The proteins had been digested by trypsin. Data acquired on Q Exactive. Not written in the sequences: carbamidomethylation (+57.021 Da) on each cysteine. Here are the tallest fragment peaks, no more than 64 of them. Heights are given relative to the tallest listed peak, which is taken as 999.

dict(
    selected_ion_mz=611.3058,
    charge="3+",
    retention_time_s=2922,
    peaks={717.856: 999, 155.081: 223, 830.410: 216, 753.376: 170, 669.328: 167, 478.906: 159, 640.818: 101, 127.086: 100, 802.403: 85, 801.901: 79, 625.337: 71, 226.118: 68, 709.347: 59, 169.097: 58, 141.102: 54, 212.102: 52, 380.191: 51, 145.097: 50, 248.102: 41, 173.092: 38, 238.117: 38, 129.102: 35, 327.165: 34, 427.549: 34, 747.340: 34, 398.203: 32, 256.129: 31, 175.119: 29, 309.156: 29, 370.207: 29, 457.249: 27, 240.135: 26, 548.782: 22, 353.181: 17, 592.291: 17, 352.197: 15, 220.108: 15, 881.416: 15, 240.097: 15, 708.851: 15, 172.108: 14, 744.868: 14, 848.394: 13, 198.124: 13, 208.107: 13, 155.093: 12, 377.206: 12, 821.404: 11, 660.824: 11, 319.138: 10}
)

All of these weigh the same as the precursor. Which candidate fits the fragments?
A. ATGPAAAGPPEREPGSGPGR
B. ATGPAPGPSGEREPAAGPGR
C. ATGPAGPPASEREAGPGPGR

Answer: B
Count the b and y ions that match: 8 for A, 14 for B and 10 for C.

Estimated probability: 0.99
Marked peaks: {"y1+": 175.119, "y5+": 457.249, "y7+": 625.337, "y11++": 548.782, "y12++": 592.291, "y13++": 640.818, "y14++": 669.328, "y15++": 717.856, "y16++": 753.376, "y17++": 801.901, "y18++": 830.410, "b2+": 173.092, "b4+": 327.165, "b5+": 398.203, "y15-H2O++": 708.851, "y15-NH3++": 709.347, "y16-NH3++": 744.868, "y18-H2O++": 821.404, "b2-H2O+": 155.081, "b3-H2O+": 212.102, "b4-H2O+": 309.156, "b5-H2O+": 380.191, "a2+": 145.097, "a5+": 370.207, "PA-CO internal": 141.102, "PA internal": 169.097, "GPA internal": 226.118, "TGP-H2O internal": 238.117, "PAA internal": 240.135, "TGP internal": 256.129, "y17++ isotope": 802.403}